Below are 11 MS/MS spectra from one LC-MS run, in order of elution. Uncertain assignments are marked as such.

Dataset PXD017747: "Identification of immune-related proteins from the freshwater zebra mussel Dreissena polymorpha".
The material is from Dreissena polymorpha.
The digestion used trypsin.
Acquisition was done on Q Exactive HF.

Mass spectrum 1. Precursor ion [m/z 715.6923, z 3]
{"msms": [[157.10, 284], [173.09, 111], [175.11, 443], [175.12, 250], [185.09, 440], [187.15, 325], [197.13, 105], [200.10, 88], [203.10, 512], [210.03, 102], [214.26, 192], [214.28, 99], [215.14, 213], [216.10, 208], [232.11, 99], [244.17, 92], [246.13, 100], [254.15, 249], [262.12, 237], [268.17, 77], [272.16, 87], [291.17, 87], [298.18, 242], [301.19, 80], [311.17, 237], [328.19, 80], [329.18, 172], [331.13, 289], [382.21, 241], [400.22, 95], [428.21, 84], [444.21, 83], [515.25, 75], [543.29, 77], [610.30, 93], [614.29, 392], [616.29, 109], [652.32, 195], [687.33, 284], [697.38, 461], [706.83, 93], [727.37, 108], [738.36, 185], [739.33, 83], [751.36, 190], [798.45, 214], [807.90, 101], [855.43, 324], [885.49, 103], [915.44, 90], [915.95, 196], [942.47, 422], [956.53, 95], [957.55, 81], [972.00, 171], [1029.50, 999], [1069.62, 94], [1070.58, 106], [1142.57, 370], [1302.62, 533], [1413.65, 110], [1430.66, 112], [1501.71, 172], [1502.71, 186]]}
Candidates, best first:
1. TTLGGTLAQC(+57.02)ISSGALH(+57.02)EGSK (0.65)
2. TTLGGTLAQC(+57.02)ISSGALHE(+57.02)GSK (0.05)
The site of the modification is ambiguous.
Observed mass: 2144.055 Da
Peak annotations, assuming the first: 175.11 -> a2; 185.09 -> b2-H2O; 187.15 -> int TL-CO; 197.13 -> int TL-H2O; 200.10 -> int AQ; 203.10 -> b2; 215.14 -> int TL; 216.10 -> int GGT; 254.15 -> int TLG-H2O; 272.16 -> int TLG; 291.17 -> y3; 298.18 -> b3-H2O; 329.18 -> int TLGG; 428.21 -> y8++; 515.25 -> y10++; 614.29 -> y5; 697.38 -> b8-H2O; 706.83 -> y13-H2O++; 727.37 -> y6; 751.36 -> y14++; 807.90 -> y15++; 855.43 -> y8; 915.44 -> y18++; 915.95 -> y18++ 13C; 942.47 -> y9; 972.00 -> y19++; 1029.50 -> y10; 1142.57 -> y11; 1302.62 -> y12; 1413.65 -> y13-NH3; 1430.66 -> y13; 1501.71 -> y14; 1502.71 -> y14 13C

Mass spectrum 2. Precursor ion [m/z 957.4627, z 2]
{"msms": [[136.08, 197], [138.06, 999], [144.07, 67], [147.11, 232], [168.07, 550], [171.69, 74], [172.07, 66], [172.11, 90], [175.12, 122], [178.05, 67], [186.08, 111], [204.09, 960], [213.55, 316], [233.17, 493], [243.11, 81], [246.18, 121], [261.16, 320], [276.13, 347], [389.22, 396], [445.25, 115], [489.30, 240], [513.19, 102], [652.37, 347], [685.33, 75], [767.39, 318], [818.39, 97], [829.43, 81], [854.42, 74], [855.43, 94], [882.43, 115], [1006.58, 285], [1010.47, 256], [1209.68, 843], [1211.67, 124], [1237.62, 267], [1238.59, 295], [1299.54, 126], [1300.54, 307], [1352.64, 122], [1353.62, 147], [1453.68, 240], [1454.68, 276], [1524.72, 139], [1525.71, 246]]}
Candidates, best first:
1. IFQATDGGIEN(+0.98)DYGSVVK (0.80)
2. IFQATDGGIENDYGSVVK isolated at M+1 (0.10)
Deamidation and a 13C precursor both add about 1 Da.
Observed mass: 1912.911 Da
Peak annotations, assuming the first: 136.08 -> imm Y; 147.11 -> y1; 233.17 -> a2; 246.18 -> y2; 261.16 -> b2; 389.22 -> b3; 489.30 -> y5; 652.37 -> y6; 767.39 -> y7; 818.39 -> y16-H2O++; 882.43 -> y8; 1238.59 -> y12; 1353.62 -> y13; 1454.68 -> y14; 1525.71 -> y15

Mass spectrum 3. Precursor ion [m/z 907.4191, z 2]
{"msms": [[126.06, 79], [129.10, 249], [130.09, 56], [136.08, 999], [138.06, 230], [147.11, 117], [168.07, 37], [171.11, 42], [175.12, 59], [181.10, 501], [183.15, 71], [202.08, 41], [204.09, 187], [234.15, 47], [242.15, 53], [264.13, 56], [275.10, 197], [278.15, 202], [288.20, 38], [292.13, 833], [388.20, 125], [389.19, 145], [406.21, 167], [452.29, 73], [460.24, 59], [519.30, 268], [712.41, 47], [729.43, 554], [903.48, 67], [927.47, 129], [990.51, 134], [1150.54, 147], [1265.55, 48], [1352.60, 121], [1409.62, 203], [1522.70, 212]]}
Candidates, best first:
1. YQLGSDC(+57.02)SC(+71.04)PILQMK (0.90)
Elemental formula: C76H124N20O25S3
Error: +1.5 ppm
Intensity explained: 78%
Bond coverage: 12 of 14
Observed mass: 1812.824 Da
Order taken from the database: Y1-Q2, P10-I11
Peak annotations: 129.10 -> y1-H2O; 130.09 -> y1-NH3; 136.08 -> imm Y; 147.11 -> y1; 171.11 -> int LG; 242.15 -> int QL; 264.13 -> a2; 275.10 -> b2-NH3; 278.15 -> y2; 292.13 -> b2; 388.20 -> y3-H2O; 389.19 -> y3-NH3; 406.21 -> y3; 452.29 -> int PILQ; 519.30 -> y4; 712.41 -> y6-NH3; 729.43 -> y6; 903.48 -> y7; 990.51 -> y8; 1150.54 -> y9; 1265.55 -> y10; 1352.60 -> y11; 1409.62 -> y12; 1522.70 -> y13

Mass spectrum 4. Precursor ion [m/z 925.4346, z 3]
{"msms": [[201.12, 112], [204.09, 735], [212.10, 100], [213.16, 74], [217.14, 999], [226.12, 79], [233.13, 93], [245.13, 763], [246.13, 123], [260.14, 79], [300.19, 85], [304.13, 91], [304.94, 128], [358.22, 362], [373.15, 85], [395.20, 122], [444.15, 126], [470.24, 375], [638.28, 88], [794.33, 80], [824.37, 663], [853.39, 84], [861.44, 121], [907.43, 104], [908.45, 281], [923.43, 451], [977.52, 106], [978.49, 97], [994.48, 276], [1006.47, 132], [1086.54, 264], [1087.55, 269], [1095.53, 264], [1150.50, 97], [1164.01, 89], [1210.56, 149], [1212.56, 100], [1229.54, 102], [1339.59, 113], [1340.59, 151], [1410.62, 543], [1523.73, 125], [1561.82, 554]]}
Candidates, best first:
1. MLLVDNN(+0.98)GQHQIAEDTAVWNEGYR (0.60)
2. MLLVDN(+0.98)NGQHQIAEDTAVWNEGYR (0.15)
3. MLLVDNNGQHQIAEDTAVWNEGYR isolated at M+1 (0.05)
Deamidation and a 13C precursor both add about 1 Da.
Observed mass: 2773.282 Da
Peak annotations, assuming the first: 213.16 -> int LV; 217.14 -> a2; 245.13 -> b2; 358.22 -> b3; 395.20 -> y3; 638.28 -> y5; 824.37 -> y6; 923.43 -> y7; 994.48 -> y8; 1095.53 -> y9; 1150.50 -> y20-H2O++; 1210.56 -> y10; 1339.59 -> y11; 1340.59 -> y11 13C; 1410.62 -> y12; 1523.73 -> y13

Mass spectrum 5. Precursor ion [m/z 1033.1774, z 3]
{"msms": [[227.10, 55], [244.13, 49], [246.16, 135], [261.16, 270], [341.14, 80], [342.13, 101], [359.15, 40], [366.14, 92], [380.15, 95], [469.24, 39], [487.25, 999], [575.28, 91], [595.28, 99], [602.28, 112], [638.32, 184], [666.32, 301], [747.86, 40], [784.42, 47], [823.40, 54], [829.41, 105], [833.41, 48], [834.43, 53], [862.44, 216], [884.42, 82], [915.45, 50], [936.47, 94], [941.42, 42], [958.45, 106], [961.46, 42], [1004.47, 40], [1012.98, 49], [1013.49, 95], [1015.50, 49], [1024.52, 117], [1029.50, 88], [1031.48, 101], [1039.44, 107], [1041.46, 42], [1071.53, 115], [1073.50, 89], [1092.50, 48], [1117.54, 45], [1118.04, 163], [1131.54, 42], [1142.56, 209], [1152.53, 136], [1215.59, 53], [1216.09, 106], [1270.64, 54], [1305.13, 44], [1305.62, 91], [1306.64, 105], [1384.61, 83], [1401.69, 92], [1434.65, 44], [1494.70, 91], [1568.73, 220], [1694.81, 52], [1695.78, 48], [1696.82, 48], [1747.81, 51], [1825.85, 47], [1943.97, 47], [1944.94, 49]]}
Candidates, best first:
1. VDSINHPVPTFGTEAEMKALENIDPENK isolated at M+2 (0.90)
Elemental formula: C134H211N35O47S
Intensity explained: 59%
Bond coverage: 12 of 27
Protein match: Arginine kinase (DPMN_045310, A0A9D4I1A3)
Location: 497-524
Observed mass: 3096.510 Da (M+2 peak)
Order taken from the database: V1-H6, P7-V8, P9-E14, A15-E16, N22-I23, P25-E26, N27-K28
Peak annotations: 227.10 -> int PE; 244.13 -> y4++; 261.16 -> y2; 341.14 -> int PEN; 342.13 -> int DPE; 359.15 -> int GTEA; 469.24 -> y4-H2O; 487.25 -> y4; 602.28 -> y5; 638.32 -> a6; 666.32 -> b6; 747.86 -> b14++; 829.41 -> y7; 862.44 -> b8; 941.42 -> y8-NH3; 958.45 -> y8; 1004.47 -> b19-NH3++; 1012.98 -> b19++; 1071.53 -> y9; 1117.54 -> y20++; 1118.04 -> y20++ 13C; 1142.56 -> y10; 1215.59 -> y22++; 1216.09 -> y22++ 13C; 1270.64 -> y11; 1305.13 -> b24++; 1401.69 -> y12; 1494.70 -> b14; 1694.81 -> b16; 1825.85 -> b17

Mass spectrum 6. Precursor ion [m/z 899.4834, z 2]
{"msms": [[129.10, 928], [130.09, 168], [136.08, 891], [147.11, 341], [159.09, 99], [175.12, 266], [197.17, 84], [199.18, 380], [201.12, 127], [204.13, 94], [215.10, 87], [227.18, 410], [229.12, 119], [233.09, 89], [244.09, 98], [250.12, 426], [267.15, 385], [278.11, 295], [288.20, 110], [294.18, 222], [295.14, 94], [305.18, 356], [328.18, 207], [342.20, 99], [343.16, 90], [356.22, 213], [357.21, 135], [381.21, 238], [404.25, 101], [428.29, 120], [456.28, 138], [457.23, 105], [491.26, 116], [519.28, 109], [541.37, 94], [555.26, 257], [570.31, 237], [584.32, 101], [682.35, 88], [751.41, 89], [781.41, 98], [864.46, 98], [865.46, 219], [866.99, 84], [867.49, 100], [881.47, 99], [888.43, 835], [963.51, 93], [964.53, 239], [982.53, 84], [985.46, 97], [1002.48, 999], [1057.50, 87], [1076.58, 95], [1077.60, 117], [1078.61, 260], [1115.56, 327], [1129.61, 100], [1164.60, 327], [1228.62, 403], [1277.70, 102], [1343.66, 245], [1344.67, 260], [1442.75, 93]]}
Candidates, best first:
1. KLDVLANDLFINM(+15.99)FK isolated at M+1 (0.85)
Elemental formula: C83H133N19O23S
Intensity explained: 26%
Bond coverage: 7 of 14
Observed mass: 1796.952 Da (M+1 peak)
Order taken from the database: K1-D3, A6-F10, N12-M13
Peak annotations: 129.10 -> y1-H2O; 130.09 -> y1-NH3; 147.11 -> y1; 294.18 -> y2; 357.21 -> b3; 428.29 -> a4; 456.28 -> b4; 491.26 -> y4-CH4SO; 555.26 -> y4; 751.41 -> y6-CH4SO; 964.53 -> b9-H2O; 1129.61 -> b10; 1164.60 -> y10-CH4SO; 1228.62 -> y10; 1277.70 -> y11-CH4SO

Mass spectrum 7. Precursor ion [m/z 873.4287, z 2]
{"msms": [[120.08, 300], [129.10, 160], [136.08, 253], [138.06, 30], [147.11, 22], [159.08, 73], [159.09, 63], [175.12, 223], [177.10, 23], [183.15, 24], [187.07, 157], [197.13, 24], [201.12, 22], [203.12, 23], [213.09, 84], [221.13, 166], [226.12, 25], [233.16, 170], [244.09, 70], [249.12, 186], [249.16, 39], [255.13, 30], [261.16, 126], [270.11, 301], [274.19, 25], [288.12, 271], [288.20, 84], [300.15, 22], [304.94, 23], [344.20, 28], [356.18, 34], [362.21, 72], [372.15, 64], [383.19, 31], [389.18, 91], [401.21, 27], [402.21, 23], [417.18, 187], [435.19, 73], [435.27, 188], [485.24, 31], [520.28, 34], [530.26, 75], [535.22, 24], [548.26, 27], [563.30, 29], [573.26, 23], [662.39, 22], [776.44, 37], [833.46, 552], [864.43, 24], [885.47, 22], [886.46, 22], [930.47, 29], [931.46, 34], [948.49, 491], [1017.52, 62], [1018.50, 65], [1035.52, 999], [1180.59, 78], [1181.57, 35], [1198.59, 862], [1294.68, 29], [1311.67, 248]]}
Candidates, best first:
1. GETFLYSN(+0.98)GNNIFIR (0.99)
Elemental formula: C79H116N20O25
Error: +0.5 ppm
Intensity explained: 83%
Bond coverage: 12 of 14
Protein match: Actin-interacting protein 1 (DPMN_067176, A0A9D4BL51)
Location: 30-44
Observed mass: 1744.843 Da
Order taken from the database: G1-E2, N11-I12
Peak annotations: 120.08 -> imm F; 136.08 -> imm Y; 159.08 -> a2; 175.12 -> y1; 187.07 -> b2; 221.13 -> int TF-CO; 233.16 -> int FL-CO; 249.12 -> int TF; 261.16 -> int FL; 270.11 -> b3-H2O; 288.12 -> b3; 288.20 -> y2; 344.20 -> int TFL-H2O; 362.21 -> int TFL; 417.18 -> b4-H2O; 435.19 -> b4; 435.27 -> y3; 530.26 -> b5-H2O; 662.39 -> y5; 776.44 -> y6; 833.46 -> y7; 864.43 -> precursor-H2O++; 931.46 -> y8-NH3; 948.49 -> y8; 1017.52 -> y9-H2O; 1018.50 -> y9-NH3; 1035.52 -> y9; 1181.57 -> y10-NH3; 1198.59 -> y10; 1311.67 -> y11

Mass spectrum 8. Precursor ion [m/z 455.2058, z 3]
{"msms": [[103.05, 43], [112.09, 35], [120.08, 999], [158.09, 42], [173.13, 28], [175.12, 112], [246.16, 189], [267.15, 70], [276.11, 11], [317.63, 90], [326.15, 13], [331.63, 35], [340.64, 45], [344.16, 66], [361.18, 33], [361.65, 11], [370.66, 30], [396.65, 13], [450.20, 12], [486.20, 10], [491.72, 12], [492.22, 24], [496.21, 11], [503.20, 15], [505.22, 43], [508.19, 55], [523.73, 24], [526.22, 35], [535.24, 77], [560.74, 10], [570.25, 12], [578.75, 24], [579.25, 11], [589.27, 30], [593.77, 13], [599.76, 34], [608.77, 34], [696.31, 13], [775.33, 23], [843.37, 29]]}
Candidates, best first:
1. FFSIELPMDAR + a calcium ion in place of two protons (+37.947 Da) (site open) (0.90)
Observed mass: 1362.596 Da
Peak annotations: 112.09 -> imm R-NH3; 120.08 -> imm F; 158.09 -> y1-NH3; 175.12 -> y1; 246.16 -> y2; 267.15 -> a2; 344.16 -> y3-NH3; 361.18 -> y3; 491.72 -> y8++; 492.22 -> y4; 535.24 -> y9++; 589.27 -> y5; 599.76 -> y10-H2O++; 608.77 -> y10++; 775.33 -> b6

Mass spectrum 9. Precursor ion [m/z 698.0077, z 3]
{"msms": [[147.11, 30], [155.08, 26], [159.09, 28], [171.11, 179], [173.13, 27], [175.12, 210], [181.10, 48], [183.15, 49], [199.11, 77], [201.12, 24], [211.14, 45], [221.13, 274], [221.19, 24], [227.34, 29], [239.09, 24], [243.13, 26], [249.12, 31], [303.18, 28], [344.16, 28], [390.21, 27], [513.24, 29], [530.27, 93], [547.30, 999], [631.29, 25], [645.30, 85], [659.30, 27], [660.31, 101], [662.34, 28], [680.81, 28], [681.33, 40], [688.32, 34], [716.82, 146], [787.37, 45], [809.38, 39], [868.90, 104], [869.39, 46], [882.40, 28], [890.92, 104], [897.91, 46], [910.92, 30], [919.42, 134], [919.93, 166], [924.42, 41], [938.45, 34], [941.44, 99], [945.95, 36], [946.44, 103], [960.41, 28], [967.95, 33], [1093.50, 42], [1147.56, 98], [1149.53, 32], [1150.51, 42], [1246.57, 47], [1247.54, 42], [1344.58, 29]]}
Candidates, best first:
1. IPTYLEQGLTLYDPFQR with a calcium ion in place of two protons (+37.947 Da); the site is not settled (0.40)
Observed mass: 2091.001 Da
Peak annotations: 171.11 -> int GL; 175.12 -> y1; 181.10 -> int PT-H2O; 183.15 -> a2; 199.11 -> int PT; 211.14 -> b2; 243.13 -> int LE; 303.18 -> y2; 530.27 -> y4-NH3; 547.30 -> y4; 660.31 -> y16+++; 688.32 -> y11++; 809.38 -> y13++; 882.40 -> y14-NH3++; 890.92 -> y14++; 941.44 -> y15++

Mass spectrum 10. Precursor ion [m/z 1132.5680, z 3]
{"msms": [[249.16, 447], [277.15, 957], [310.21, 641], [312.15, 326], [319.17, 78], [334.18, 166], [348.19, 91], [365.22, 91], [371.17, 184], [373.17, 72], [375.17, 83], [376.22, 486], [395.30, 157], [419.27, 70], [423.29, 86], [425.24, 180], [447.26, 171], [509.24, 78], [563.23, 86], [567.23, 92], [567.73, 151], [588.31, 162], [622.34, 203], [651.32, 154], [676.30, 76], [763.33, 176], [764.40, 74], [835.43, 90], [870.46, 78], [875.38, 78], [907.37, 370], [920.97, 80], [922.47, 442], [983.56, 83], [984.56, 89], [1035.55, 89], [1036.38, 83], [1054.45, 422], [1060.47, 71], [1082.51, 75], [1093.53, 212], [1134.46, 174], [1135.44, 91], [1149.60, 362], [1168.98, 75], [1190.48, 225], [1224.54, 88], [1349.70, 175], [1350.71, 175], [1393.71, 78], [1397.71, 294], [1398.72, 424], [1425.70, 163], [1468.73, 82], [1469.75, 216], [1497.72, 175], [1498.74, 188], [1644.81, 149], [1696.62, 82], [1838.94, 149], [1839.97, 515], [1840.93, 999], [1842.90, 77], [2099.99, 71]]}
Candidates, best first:
1. YLVVAPDVLYVGAM(+15.99)N(+0.98)YLYQLNKNDLTC(+57.02)TK (0.60)
2. YLVVAPDVLYVGAM(+15.99)NYLYQ(+0.98)LNKNDLTC(+57.02)TK (0.20)
The site of the modification is ambiguous.
Observed mass: 3394.682 Da
Peak annotations, assuming the first: 249.16 -> a2; 277.15 -> b2; 312.15 -> int PDV; 375.17 -> int LTC(+57.02); 376.22 -> b3; 425.24 -> int PDVL; 509.24 -> y4; 588.31 -> int PDVLY; 1082.51 -> y18++; 1093.53 -> y9; 1425.70 -> y24++; 1497.72 -> y12; 1498.74 -> y12 13C; 2099.99 -> y18-CH4SO

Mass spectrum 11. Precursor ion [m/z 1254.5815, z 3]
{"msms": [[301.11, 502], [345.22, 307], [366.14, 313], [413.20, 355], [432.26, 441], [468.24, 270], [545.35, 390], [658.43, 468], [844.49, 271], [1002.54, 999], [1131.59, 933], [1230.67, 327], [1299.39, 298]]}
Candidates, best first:
1. NADLPLSDYSADSDFATN(+0.98)VQEQM(+15.99)VESAADLLSGIR isolated at M+2 (0.45)
2. NADLPLSDYSADSDFATNVQEQM(+15.99)VESAADLLSGIR isolated at M+3 (0.20)
3. NADLPLSDYSADSDFATNVQ(+0.98)EQM(+15.99)VESAADLLSGIR isolated at M+2 (0.10)
4. NADLPLSDYSADSDFATNVQEQ(+0.98)M(+15.99)VESAADLLSGIR isolated at M+2 (0.10)
Deamidation and a 13C precursor both add about 1 Da.
Protein match: VWFA domain-containing protein (DPMN_105193, A0A9D4K1N8)
Location: 493-527
Observed mass: 3760.723 Da (M+2 peak)
Peak annotations, assuming the first: 301.11 -> b3; 345.22 -> y3; 413.20 -> int PLSD; 432.26 -> y4; 545.35 -> y5; 658.43 -> y6; 844.49 -> y8; 1002.54 -> y10; 1131.59 -> y11; 1230.67 -> y12